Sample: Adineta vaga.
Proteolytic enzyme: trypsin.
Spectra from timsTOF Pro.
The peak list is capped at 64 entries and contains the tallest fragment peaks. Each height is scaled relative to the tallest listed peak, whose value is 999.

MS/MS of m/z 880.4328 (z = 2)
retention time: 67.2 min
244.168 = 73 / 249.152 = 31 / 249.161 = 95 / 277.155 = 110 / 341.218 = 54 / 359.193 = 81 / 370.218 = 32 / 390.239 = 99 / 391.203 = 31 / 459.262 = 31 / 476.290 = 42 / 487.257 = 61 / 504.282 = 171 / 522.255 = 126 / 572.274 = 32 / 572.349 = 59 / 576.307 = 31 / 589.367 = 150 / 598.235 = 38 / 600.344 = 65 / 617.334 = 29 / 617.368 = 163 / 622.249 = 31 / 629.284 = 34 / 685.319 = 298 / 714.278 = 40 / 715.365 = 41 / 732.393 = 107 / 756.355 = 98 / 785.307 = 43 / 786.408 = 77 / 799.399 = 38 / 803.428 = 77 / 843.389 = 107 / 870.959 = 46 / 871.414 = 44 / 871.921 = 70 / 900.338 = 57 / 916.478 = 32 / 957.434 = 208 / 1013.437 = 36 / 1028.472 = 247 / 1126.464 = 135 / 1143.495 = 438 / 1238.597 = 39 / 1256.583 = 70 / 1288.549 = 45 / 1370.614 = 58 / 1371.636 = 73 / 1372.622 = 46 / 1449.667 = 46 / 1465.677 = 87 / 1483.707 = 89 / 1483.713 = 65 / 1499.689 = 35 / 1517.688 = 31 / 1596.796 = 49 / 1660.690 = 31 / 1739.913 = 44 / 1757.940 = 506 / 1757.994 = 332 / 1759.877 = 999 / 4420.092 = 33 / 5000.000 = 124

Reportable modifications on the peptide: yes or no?
No, none.

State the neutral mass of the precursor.
That works out to 1758.851 Da: (m/z − 1.00728) × 2.

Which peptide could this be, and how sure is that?
- YLLNLDANSAYYDPK, 99%

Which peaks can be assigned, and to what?
y2+: 244.168
a2+: 249.161
b2+: 277.155
internal-LLN: 341.218
y3+: 359.193
b3+: 390.239
a4+: 476.290
b4-NH3+: 487.257
b4+: 504.282
y4+: 522.255
a5+: 589.367
b5-NH3+: 600.344
b5+: 617.368
y5+: 685.319
b6-NH3+: 715.365
b6+: 732.393
y6+: 756.355
b7-NH3+: 786.408
b7+: 803.428
y7+: 843.389
prec-H2O++: 871.414
prec-NH3++: 871.921
y8+: 957.434
y9+: 1028.472
y10-NH3+: 1126.464
y10+: 1143.495
b11+: 1238.597
y11+: 1256.583
y12+: 1370.614
y13+: 1483.707
y14+: 1596.796

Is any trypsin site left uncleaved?
No, none.

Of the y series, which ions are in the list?
y2, y3, y4, y5, y6, y7, y8, y9, y10, y11, y12, y13 and y14.

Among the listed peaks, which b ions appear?
b2, b3, b4, b5, b6, b7 and b11.

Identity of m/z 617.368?
The signal at m/z 617.368 corresponds to b5+, namely the first 5 residues (YLLNL), charge 1+.